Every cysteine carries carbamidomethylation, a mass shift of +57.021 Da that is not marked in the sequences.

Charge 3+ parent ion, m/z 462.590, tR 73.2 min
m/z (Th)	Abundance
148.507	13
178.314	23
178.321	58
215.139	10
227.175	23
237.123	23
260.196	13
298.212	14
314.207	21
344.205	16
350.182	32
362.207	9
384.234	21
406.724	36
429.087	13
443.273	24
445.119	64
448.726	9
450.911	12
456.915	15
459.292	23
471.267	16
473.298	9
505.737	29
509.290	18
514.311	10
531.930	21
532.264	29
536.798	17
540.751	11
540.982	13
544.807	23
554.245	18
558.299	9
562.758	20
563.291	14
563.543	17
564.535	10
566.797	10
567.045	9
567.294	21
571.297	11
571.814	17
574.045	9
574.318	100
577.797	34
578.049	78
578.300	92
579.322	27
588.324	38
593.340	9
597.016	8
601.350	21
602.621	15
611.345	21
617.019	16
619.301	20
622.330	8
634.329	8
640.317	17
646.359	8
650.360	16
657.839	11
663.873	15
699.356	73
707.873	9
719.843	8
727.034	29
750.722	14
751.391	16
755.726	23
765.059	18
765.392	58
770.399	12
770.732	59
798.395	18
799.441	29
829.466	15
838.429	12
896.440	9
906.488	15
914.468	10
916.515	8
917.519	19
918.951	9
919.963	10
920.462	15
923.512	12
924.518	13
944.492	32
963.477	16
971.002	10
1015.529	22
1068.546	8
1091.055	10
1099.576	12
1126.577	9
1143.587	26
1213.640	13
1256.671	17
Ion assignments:
| m/z | ion |
|---|---|
| 260.20 | y(2) +IK |
| 459.29 | y(4) +AQ |
| 574.32 | y(5) +D |
| 344.21 | y(6)^2 +I |
| 443.27 | z(4) |
| 558.30 | z(5) +D |
| 799.44 | z(7) +QI |
| 914.47 | z(8) +D |
| 1213.64 | z(10) +LW |
| 571.30 | b(4) |
| 699.36 | b(5) +Q |
| 350.18 | b(5)^2 |
| 406.72 | b(6)^2 +I |
| 473.30 | c(3) +RLW |
| 588.32 | c(4) +D |
| 829.47 | c(6) +QI |
| 944.49 | c(7) +D |
| 1015.53 | c(8) +A |
| 1143.59 | c(9) +Q |
| 1256.67 | c(10) +I |
| 456.92 | prec-NH3^3 |
Best match: RLWDQIDAQIK
ID confidence: 0.99
Formula: C62H100N18O18
Matched intensity: 27%
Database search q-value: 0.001
Stretches of unproven order: L2-W3

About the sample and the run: The sample: organism: Homo sapiens; method: Orbitrap Fusion Lumos, trypsin digest, EThcD. Enzyme used for proteolysis: trypsin. Fragmentation technique: EThcD.